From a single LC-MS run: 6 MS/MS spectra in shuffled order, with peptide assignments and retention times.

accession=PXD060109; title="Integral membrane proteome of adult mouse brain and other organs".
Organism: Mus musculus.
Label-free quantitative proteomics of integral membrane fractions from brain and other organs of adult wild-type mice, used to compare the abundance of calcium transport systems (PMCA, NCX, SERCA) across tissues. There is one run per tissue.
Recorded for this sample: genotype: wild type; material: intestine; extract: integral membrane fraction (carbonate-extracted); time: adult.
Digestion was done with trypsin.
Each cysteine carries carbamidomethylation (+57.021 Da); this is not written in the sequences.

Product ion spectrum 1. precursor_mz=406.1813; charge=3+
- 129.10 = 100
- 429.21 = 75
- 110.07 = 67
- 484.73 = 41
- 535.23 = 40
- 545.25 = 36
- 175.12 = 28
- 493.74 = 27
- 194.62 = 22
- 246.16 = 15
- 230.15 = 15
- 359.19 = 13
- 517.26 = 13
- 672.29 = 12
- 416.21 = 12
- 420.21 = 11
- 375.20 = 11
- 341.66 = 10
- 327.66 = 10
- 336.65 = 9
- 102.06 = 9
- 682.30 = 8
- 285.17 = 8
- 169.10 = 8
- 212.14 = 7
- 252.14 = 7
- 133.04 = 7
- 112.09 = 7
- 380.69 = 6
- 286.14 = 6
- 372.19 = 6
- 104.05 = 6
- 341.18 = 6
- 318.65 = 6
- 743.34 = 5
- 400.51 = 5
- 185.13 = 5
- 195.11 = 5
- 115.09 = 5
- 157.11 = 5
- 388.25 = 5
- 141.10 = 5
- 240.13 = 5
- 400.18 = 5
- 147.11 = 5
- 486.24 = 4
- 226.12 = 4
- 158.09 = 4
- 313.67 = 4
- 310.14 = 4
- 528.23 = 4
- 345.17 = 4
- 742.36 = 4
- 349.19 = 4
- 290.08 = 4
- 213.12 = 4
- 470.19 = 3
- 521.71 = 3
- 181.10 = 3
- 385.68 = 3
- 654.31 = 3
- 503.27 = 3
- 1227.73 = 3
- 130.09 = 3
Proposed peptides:
1) RQMEHCEAR - 99%
Peak assignments:
m/z 102.06: imm(E)
m/z 104.05: imm(M)
m/z 110.07: imm(H)
m/z 112.09: imm(R-NH3)
m/z 133.04: imm(C(cam))
m/z 157.11: y1-H2O
m/z 158.09: y1-NH3
m/z 175.12: y1
m/z 246.16: y2
m/z 285.17: b2
m/z 336.65: y5++
m/z 341.66: b5++
m/z 375.20: y3
m/z 400.18: precursor-H2O+++
m/z 400.51: precursor-NH3+++
m/z 416.21: b3
m/z 517.26: a4
m/z 521.71: b8++
m/z 528.23: b4-NH3
m/z 535.23: y4
m/z 545.25: b4
m/z 672.29: y5
m/z 682.30: b5
tR = 11.8 min

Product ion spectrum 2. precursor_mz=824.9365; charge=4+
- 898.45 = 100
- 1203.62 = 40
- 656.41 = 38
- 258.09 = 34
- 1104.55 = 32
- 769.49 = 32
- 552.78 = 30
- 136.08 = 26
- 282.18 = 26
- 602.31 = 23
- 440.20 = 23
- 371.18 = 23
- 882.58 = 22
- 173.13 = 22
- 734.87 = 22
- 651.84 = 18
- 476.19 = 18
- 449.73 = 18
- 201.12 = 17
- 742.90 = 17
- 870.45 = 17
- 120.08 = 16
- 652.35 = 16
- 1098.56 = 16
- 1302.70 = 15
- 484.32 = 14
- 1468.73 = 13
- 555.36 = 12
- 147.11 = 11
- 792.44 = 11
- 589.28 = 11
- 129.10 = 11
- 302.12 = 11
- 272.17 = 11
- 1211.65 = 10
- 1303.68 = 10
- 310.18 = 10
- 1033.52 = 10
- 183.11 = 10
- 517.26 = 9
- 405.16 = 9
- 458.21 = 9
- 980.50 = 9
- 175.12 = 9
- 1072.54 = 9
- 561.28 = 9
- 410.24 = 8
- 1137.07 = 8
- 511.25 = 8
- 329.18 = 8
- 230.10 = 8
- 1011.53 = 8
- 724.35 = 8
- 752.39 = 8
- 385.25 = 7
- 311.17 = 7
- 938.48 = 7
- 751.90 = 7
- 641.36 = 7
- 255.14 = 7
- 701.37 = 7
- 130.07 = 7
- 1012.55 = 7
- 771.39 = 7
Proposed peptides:
1) IPYPNWVYAVVVTVAGVPCLSIPCFAIYK - 98%
Peak assignments:
m/z 120.08: imm(F)
m/z 129.10: y1-H2O
m/z 136.08: imm(Y)
m/z 147.11: y1
m/z 310.18: y2
m/z 329.18: internal-TVAG
m/z 371.18: internal-PCL
m/z 405.16: internal-PCF
m/z 449.73: y7++
m/z 458.21: internal-PCLS
m/z 589.28: internal-PCFAI
m/z 641.36: y5
m/z 734.87: y12++
m/z 771.39: b6
m/z 870.45: b7
m/z 898.45: y7
m/z 1011.53: y8
m/z 1033.52: b8
m/z 1098.56: y9
m/z 1104.55: b9
m/z 1203.62: b10
m/z 1211.65: y10
m/z 1302.70: b11
m/z 1468.73: y12
Likely also present: EAASGLLQGGPALGHALEWTLENVLLTAVLPR (4+), giving y1 175.12, y3 385.25, y4 484.32, y5 555.36, y6 656.41, y7 769.49, y8 882.58
tR = 151.6 min

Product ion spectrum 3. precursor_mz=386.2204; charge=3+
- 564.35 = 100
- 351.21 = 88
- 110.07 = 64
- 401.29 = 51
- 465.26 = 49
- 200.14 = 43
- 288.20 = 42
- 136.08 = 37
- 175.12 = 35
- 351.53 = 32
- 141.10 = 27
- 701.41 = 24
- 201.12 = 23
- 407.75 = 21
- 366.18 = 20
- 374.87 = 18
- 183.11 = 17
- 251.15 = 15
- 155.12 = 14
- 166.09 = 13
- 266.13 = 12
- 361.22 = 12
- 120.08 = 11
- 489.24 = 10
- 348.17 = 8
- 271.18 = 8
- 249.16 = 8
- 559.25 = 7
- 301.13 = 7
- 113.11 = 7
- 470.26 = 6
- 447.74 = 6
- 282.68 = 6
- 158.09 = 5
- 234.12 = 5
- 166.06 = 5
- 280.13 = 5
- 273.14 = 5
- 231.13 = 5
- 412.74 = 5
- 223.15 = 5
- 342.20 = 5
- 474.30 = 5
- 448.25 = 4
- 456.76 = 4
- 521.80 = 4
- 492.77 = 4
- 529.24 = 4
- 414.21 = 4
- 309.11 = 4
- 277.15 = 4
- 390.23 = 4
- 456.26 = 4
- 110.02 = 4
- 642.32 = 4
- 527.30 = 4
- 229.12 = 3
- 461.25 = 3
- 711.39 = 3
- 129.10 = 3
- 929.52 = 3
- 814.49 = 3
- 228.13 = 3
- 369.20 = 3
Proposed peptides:
1) NIDLHYIIR - 99%
Peak assignments:
m/z 110.07: imm(H)
m/z 136.08: imm(Y)
m/z 158.09: y1-NH3
m/z 175.12: y1
m/z 200.14: a2
m/z 201.12: internal-ID-CO
m/z 223.15: internal-LH-CO
m/z 228.13: b2
m/z 229.12: internal-ID
m/z 249.16: internal-YI-CO
m/z 251.15: internal-LH
m/z 271.18: y2-NH3
m/z 273.14: internal-HY-CO
m/z 277.15: internal-YI
m/z 282.68: y4++
m/z 288.20: y2
m/z 301.13: internal-HY
m/z 342.20: internal-IDL
m/z 351.21: y5++
m/z 366.18: internal-DLH
m/z 401.29: y3
m/z 407.75: y6++
m/z 414.21: internal-LHY
m/z 456.26: y7-H2O++
m/z 456.76: y7-H2O++ isotope
m/z 465.26: y7++
m/z 521.80: y8++
m/z 529.24: internal-DLHY
m/z 564.35: y4
m/z 701.41: y5
m/z 814.49: y6
m/z 929.52: y7
tR = 96.5 min

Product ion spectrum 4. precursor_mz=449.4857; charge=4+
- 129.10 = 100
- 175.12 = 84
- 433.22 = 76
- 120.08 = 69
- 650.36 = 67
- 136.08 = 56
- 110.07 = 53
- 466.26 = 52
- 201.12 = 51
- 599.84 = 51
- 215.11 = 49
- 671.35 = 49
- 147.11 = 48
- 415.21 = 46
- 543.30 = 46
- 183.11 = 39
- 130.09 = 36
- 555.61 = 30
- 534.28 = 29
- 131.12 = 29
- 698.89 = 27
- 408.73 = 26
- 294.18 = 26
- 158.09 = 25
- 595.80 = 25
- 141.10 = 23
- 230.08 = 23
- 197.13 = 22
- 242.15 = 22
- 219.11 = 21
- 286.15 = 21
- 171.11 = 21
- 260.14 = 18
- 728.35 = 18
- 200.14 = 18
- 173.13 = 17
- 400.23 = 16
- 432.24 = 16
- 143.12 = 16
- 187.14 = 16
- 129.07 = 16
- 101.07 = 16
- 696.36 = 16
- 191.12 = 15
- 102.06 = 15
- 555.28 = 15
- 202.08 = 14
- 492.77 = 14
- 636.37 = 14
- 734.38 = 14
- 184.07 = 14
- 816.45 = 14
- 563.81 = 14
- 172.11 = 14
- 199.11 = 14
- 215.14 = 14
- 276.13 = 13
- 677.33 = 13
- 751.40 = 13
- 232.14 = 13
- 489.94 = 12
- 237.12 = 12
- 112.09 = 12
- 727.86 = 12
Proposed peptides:
1) LQVTYHKNEM[+15.9949]LQFK - 99%
Peak assignments:
m/z 101.07: imm(Q)
m/z 102.06: imm(E)
m/z 110.07: imm(H)
m/z 120.08: imm(F)
m/z 129.10: y1-H2O
m/z 130.09: y1-NH3
m/z 136.08: imm(Y)
m/z 147.11: y1
m/z 242.15: b2
m/z 294.18: y2
m/z 563.81: y9-CH4SO++
m/z 595.80: y9++
m/z 677.33: y10++
m/z 727.86: y11++
tR = 65.8 min

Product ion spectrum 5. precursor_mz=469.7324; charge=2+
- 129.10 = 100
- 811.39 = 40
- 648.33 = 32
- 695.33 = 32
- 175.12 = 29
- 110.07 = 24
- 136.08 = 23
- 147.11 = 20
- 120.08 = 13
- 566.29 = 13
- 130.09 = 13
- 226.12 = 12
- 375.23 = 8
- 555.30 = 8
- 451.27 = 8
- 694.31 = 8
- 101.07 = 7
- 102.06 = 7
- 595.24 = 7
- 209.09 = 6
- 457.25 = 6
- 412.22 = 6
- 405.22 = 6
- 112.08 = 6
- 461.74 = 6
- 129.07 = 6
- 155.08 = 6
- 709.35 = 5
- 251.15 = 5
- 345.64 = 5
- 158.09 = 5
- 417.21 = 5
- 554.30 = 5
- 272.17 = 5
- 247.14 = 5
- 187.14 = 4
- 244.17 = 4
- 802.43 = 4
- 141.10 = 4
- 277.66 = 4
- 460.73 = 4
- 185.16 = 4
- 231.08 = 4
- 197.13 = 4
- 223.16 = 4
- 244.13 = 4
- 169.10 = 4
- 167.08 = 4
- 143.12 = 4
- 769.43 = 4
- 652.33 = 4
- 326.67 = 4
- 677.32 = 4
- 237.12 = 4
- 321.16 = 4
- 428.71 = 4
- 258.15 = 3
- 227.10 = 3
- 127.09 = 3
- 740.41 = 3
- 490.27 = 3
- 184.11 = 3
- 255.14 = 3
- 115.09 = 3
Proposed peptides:
1) DKEDLYR - 98%
Peak assignments:
m/z 102.06: imm(E)
m/z 136.08: imm(Y)
m/z 158.09: y1-NH3
m/z 175.12: y1
m/z 226.12: b2-H2O
m/z 227.10: b2-NH3
m/z 244.13: b2
m/z 321.16: y2-NH3
m/z 412.22: y6++
m/z 451.27: y3
m/z 460.73: precursor-H2O++
m/z 566.29: y4
m/z 677.32: y5-H2O
m/z 695.33: y5
tR = 31.6 min

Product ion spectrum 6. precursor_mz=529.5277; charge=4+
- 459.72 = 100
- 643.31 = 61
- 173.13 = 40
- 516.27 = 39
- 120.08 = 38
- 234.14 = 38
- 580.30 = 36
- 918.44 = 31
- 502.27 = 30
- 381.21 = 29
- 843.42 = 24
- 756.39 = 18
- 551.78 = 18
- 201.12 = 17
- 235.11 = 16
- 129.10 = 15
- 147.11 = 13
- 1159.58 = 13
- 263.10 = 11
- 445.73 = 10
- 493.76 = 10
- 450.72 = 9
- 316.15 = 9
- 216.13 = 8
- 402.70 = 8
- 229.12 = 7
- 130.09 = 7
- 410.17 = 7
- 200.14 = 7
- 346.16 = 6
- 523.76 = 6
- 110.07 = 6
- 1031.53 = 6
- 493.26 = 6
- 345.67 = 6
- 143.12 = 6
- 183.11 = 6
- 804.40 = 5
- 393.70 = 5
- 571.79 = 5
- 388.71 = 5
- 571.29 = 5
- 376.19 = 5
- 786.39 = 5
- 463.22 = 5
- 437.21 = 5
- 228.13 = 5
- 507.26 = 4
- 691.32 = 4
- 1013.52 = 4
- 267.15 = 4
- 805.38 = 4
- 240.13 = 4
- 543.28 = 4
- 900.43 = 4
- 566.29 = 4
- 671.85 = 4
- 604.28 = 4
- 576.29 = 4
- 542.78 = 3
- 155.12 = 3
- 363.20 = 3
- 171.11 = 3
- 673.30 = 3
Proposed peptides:
1) LDHTHSLNIAGLSLDFFSK - 99%
Peak assignments:
m/z 110.07: imm(H)
m/z 120.08: imm(F)
m/z 129.10: y1-H2O
m/z 130.09: y1-NH3
m/z 143.12: internal-GL-CO
m/z 147.11: y1
m/z 171.11: internal-GL
m/z 200.14: internal-LN-CO
m/z 201.12: a2
m/z 216.13: y2-H2O
m/z 228.13: internal-LN
m/z 229.12: b2
m/z 234.14: y2
m/z 235.11: internal-FS
m/z 263.10: internal-DF
m/z 316.15: internal-SLD
m/z 346.16: b6++
m/z 363.20: y3-H2O
m/z 376.19: internal-LDF
m/z 381.21: y3
m/z 393.70: b7-H2O++
m/z 402.70: b7++
m/z 410.17: internal-DFF
m/z 450.72: b8-H2O++
m/z 459.72: b8++
m/z 463.22: internal-SLDF
m/z 507.26: y9++
m/z 516.27: b9++
m/z 551.78: b10++
m/z 571.29: b11-H2O++
m/z 571.79: b11-H2O++ isotope
m/z 576.29: a5
m/z 580.30: b11++
m/z 604.28: b5
m/z 643.31: y5
m/z 673.30: b6-H2O
m/z 756.39: y6
m/z 786.39: b7-H2O
m/z 804.40: b7
m/z 843.42: y7
m/z 900.43: b8-H2O
m/z 918.44: b8
m/z 1013.52: y9
m/z 1031.53: b9
m/z 1159.58: b11
tR = 133.6 min